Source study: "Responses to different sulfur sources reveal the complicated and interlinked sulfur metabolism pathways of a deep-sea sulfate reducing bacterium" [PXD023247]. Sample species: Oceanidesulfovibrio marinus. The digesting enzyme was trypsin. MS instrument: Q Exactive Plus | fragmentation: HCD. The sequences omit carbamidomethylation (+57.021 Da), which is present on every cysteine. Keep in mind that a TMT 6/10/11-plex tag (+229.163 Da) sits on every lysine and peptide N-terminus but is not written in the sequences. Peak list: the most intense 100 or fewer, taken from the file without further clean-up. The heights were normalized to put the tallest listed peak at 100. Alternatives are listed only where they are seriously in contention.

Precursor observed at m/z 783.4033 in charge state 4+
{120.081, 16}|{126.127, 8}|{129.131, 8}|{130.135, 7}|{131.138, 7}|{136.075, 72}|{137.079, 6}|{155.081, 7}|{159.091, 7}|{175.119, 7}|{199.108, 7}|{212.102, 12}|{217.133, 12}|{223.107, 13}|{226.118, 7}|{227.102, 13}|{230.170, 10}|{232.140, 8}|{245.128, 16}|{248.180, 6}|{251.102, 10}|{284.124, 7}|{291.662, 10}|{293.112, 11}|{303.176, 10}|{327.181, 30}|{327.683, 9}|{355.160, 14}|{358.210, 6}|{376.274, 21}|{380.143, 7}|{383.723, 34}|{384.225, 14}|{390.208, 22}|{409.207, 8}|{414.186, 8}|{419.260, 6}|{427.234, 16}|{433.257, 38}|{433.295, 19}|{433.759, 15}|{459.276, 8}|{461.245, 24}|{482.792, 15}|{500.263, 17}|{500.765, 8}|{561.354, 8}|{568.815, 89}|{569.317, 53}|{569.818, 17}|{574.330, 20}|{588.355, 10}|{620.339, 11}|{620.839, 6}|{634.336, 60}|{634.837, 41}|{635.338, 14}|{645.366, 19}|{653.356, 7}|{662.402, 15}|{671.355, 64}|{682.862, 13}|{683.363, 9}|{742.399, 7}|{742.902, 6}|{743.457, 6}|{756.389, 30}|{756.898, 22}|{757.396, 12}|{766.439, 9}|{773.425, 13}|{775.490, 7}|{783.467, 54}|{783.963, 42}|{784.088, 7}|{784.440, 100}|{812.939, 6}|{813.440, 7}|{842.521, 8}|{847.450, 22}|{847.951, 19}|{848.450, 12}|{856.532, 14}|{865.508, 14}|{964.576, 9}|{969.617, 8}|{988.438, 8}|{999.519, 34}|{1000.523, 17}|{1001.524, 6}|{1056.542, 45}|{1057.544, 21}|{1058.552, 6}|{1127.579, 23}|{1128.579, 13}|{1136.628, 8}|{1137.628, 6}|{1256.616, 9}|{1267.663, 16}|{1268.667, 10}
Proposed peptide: GASHALVVGDMPFLSYEAGPEQALASAGR [near certain]
Calculated mass: 3129.5756 Da | Precursor mass error: +2.7 ppm | Matched intensity: 72% | Backbone bonds with an ion: 22 of 28 | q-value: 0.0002 | Source protein: 3-methyl-2-oxobutanoate hydroxymethyltransferase (panB, A0A6P1Z9Z6) | Neutral mass: 3129.584 Da | Residues whose order the peaks leave open: G1-H4, G9-D10, S15-Y16, P20-E21
Identified fragments: 120.081 (immonium F), 126.127 (reporter ion), 129.131 (reporter ion), 130.135 (reporter ion), 131.138 (reporter ion), 136.075 (immonium Y), 137.079 (immonium Y isotope), 155.081 (GP internal), 175.119 (y1), 199.108 (PE-CO internal), 217.133 (PF-CO internal), 223.107 (SY-CO internal), 226.118 (AGP internal), 227.102 (PE internal), 230.170 (whole tag), 232.140 (y2), 245.128 (PF internal), 251.102 (SY internal), 284.124 (GPE internal), 291.662 (b4++), 293.112 (YE internal), 303.176 (y3), 327.181 (b5++), 327.683 (b5++ isotope), 355.160 (PEQ internal), 358.210 (PFL internal), 380.143 (SYE internal), 383.723 (b6++), 384.225 (QALA internal), 390.208 (y4), 433.257 (b7++), 433.759 (b7++ isotope), 461.245 (y5), 482.792 (b8++), 500.263 (y10++), 500.765 (y10++ isotope), 568.815 (b10++), 569.317 (b10++ isotope), 569.818 (b10++ 2nd isotope), 574.330 (y6), 634.336 (b11++), 634.837 (b11++ isotope), 635.338 (b11++ 2nd isotope), 645.366 (y7), 653.356 (b5), 682.862 (b12++), 683.363 (b12++ isotope), 756.389 (b13++), 756.898 (b13++ isotope), 757.396 (b13++ 2nd isotope), 766.439 (b6), 773.425 (y8), 812.939 (b14++), 813.440 (b14++ isotope), 847.450 (b15-H2O++), 847.951 (b15-H2O++ isotope), 848.450 (b15-H2O++ 2nd isotope), 865.508 (b7), 964.576 (b8), 999.519 (y10), 1000.523 (y10 isotope), 1001.524 (y10 2nd isotope), 1056.542 (y11), 1057.544 (y11 isotope), 1058.552 (y11 2nd isotope), 1127.579 (y12), 1128.579 (y12 isotope), 1136.628 (b10), 1137.628 (b10 isotope), 1256.616 (y13), 1267.663 (b11), 1268.667 (b11 isotope)